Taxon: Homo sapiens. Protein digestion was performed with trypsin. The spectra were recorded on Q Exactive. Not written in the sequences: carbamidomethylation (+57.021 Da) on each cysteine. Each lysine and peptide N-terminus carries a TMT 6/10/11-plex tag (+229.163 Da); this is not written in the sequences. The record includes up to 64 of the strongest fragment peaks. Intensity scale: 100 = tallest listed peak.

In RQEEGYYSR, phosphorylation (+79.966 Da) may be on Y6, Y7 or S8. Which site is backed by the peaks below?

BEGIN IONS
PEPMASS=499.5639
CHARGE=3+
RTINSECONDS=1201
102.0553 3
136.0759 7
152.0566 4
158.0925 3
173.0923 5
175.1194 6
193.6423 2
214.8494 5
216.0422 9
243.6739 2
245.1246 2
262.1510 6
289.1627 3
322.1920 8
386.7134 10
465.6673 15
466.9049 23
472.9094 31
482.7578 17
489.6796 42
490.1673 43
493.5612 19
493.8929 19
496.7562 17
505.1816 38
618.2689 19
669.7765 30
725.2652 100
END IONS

The answer is Y7, corresponding to RQEEGYY(ph)SR. The site that agrees with b6²⁺ at 496.7562 and y3 at 505.1816 is Y7 and not Y6. The fragment evidence, y2 at 262.1510 and b7²⁺ at 618.2689, agrees with Y7 but not with S8.

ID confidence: firm, 98%
Identified fragments: 725.2652: y5 | 505.1816: y3 | 466.9049: parent-H3PO4³⁺ | 493.8929: parent-NH3³⁺ | 618.2689: b7²⁺ | 493.5612: parent-H2O³⁺ | 496.7562: b6²⁺ | 386.7134: b4²⁺ | 216.0422: imm. Y(ph) | 322.1920: b3²⁺ | 136.0759: imm. Y | 262.1510: y2 | 175.1194: y1 | 102.0553: imm. E | 158.0925: y1-NH3 | 245.1246: y2-NH3 | 193.6423: b1²⁺